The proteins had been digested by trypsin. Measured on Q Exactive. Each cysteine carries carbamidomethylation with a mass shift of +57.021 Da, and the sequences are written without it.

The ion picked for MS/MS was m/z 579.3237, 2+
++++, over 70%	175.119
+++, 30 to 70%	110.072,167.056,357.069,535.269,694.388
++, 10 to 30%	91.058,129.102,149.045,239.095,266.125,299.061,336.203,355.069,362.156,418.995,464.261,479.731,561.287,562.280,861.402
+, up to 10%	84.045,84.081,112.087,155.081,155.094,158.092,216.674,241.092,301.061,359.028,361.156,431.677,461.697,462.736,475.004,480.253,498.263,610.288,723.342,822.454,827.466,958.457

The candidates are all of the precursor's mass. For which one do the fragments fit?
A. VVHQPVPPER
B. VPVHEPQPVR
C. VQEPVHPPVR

A, i.e. VVHQPVPPER.

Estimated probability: 0.99
Annotated peaks: immonium E-H2O (84.045), immonium H (110.072), immonium R-NH3 (112.087), y1-NH3 (158.092), y1 (175.119), b3 (336.203), b4 (464.261), y8++ (480.253), y4 (498.263), y6 (694.388), y7 (822.454)